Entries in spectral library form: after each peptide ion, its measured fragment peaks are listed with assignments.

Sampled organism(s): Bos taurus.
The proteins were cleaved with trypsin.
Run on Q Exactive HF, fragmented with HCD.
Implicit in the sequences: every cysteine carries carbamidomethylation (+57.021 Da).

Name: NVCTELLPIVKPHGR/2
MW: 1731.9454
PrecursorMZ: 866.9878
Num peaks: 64
110.071 70 Imm-H
129.101 54
133.042 59 Imm-C(cam)
141.102 35
147.112 40
155.081 58
159.076 34
169.097 41
175.119 121 y1
186.124 212 a2
211.146 37 int(LP)
214.118 94 b2
232.143 36 y2
244.096 36
254.152 45
262.087 33 int(CT)
272.172 268
283.142 30
322.188 62
325.186 46
373.117 38 int(CTE-H2O)
374.150 79 b3
391.128 74 int(CTE)
452.284 36 y8 2+
452.786 37 y8 2+ isotope
466.251 225 y4
504.207 66
586.229 73 b5-H2O
594.352 103 y5
604.232 79 b5
682.289 29
689.335 29
693.416 58 y6
700.309 40 b6-NH3
717.320 114 b6
760.434 37 y13 2+
760.929 42
765.428 52
782.909 50
813.381 37 b7-NH3
826.369 37
827.364 59
830.410 29 b7
831.426 41
848.436 33
858.478 30 parent-NH3 2+
886.524 46 y8-NH3
903.320 31
903.550 999 y8
905.571 60
989.437 51
990.411 62
1016.649 228 y9
1089.614 86
1090.604 35
1129.723 119 y10
1130.712 72
1218.545 34
1257.707 67
1258.739 129 y11
1259.766 59
1359.810 113 y12
1519.822 99 y13
1564.835 49
Posterior probability: 0.90

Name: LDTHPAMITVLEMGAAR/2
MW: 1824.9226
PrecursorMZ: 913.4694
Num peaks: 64
110.071 330 Imm-H
120.079 91
129.102 84
136.073 50
147.113 76
151.084 45
155.079 49
159.092 139
171.111 40
172.107 41
175.119 113 y1
178.132 42
200.103 71 int(GAA)
201.122 42 a2
211.120 80 int(TH-CO)
212.103 43
226.118 73
227.101 45
227.481 41
235.117 45 int(HP)
239.114 107 int(TH)
243.136 49
277.116 52
279.131 36
323.202 42
369.149 59
386.181 67
390.195 60
421.217 106
439.229 251 a4
449.210 45 b4-H2O
467.222 152 b4
505.251 55 y5
537.267 39
566.355 53
634.289 35 y6
635.297 53
680.356 36 y13 2+
739.874 50 y14-H2O 2+
740.370 57 y14-NH3 2+
747.373 46 y7
749.380 44
799.384 59
892.469 47
896.406 60
904.933 55 parent-NH3 2+
924.408 39
947.499 137 y9
948.481 54
999.508 59
1052.488 71
1060.569 121 y10
1181.532 103
1188.610 107
1189.574 55
1191.624 89 y11
1237.565 73
1262.666 114 y12
1263.630 62
1294.603 79
1359.711 999 y13
1400.607 63
1441.686 74
1442.652 38
Posterior probability: 0.99